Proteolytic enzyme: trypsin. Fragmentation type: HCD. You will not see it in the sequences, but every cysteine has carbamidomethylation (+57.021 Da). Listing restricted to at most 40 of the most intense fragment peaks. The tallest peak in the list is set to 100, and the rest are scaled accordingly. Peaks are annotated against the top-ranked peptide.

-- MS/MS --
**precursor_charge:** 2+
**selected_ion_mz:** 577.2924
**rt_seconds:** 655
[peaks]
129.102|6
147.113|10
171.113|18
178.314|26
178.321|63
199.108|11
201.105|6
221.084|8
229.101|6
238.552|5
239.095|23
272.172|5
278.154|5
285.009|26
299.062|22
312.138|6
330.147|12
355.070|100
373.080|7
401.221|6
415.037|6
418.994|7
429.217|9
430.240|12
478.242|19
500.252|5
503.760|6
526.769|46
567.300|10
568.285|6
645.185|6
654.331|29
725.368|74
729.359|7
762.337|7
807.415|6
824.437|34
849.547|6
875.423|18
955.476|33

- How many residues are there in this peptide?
  11 amino acid residues.

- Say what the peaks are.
  m/z 272.172: y2
m/z 430.240: y4
m/z 567.300: y5
m/z 654.331: y6
m/z 725.368: y7
m/z 824.437: y8
m/z 955.476: y9
m/z 478.242: y9^2+
m/z 526.769: y10^2+
m/z 199.108: b2
m/z 330.147: b3
m/z 429.217: b4
m/z 500.252: b5
m/z 807.415: y8-17
m/z 312.138: b3-18
m/z 171.113: a2
m/z 401.221: a4
m/z 568.285: parent-18^2+
m/z 201.105: int(PM-28)
m/z 229.101: int(PM)

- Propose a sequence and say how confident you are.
  TPMVASHSAPR
Estimated confidence: near certain

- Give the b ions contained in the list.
  b2, b3, b4 and b5.

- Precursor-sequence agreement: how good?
  Theoretical m/z 577.2928; mass error -0.6 ppm.

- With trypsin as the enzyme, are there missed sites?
  No missed sites.